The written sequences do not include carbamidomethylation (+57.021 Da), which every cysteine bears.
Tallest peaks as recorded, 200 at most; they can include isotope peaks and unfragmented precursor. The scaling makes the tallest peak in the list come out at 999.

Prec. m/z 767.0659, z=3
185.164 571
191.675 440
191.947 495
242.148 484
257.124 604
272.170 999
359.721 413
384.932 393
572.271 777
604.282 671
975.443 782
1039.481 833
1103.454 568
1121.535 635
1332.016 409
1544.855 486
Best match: QGALISLAMVLVQQNEAM[Oxidation]NPR
Estimated probability: 60%
Peak assignments: int. GAL 242.148; b3 257.124; y2 272.170; y5 604.282; y8 975.443

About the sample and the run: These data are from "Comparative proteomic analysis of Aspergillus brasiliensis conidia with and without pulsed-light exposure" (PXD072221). The sample was obtained from Aspergillus brasiliensis CBS 101740. The protease here was trypsin. Measured on Q Exactive HF.